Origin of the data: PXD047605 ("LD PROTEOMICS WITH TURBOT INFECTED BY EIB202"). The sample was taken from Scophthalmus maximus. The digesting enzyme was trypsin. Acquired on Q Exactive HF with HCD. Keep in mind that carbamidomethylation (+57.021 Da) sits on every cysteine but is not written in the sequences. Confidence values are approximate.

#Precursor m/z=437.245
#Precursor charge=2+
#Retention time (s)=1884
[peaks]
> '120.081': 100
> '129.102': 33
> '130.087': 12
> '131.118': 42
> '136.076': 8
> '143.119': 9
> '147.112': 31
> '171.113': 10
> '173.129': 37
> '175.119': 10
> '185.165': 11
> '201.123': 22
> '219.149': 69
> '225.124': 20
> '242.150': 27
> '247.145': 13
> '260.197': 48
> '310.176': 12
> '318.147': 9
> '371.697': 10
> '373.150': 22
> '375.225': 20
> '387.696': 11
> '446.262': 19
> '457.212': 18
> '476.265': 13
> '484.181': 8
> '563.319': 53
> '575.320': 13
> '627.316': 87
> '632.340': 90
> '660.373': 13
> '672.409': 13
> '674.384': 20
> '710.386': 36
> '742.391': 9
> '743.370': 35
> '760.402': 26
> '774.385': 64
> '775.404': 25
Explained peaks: y1-H2O 129.102, y1-NH3 130.087, y1 147.112, b2-NH3 225.124, b2 242.150, y2 260.197, y6-H2O^2 371.697, internal WAD 373.150, y3 375.225, y4 446.262, y5 632.340, y6-H2O 742.391, y6-NH3 743.370, y6 760.402
Best match: IQWADLK
Estimated confidence: 99%
Modifications: none
Chemical formula: C41H64N10O11
Backbone bonds with an ion: 6 of 6
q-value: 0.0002
Source protein: Putative major facilitator superfamily domain-containing protein 8 (mfsd8, A0A2U9B165)
Residues: 361-367
Organism: Scophthalmus maximus
Neutral mass: 872.475 Da